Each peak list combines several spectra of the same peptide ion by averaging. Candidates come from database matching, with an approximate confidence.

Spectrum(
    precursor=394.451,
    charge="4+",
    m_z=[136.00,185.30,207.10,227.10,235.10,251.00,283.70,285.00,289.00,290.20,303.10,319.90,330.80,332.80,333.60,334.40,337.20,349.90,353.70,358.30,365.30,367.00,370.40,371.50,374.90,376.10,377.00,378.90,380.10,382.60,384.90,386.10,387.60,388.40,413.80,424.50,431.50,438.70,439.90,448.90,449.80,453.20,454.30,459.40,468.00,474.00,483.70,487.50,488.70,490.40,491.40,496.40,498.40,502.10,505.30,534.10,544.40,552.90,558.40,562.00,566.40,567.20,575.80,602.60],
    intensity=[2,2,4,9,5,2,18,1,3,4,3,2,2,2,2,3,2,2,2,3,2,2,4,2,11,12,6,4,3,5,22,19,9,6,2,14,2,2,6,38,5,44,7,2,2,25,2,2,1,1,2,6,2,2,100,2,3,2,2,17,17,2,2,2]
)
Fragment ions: 290.20 = y2 +DR, 453.20 = y3 +Y, 227.10 = y3^2, 566.40 = y4 +I, 283.70 = y4^2, 376.10 = y6^2 +AI, 448.90 = b8^2, 505.30 = b9^2 +I, 562.00 = b10^2 +I, 454.30 = y3 isotope
Match: HKDELDSAIIYDR (very strong)
Calculated monoisotopic mass: 1573.7736 Da
Share of listed intensity explained: 54%
Source protein: Ribonucleoside-diphosphate reductase large chain (cdc22, P36602)
Position in protein: 127-139
Residues whose order the peaks leave open: H1-S7, D12-R13

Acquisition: The sample was sourced from Schizosaccharomyces pombe. Fragmentation used: CID. Low-resolution MS/MS; allow 0.5 m/z on fragment masses.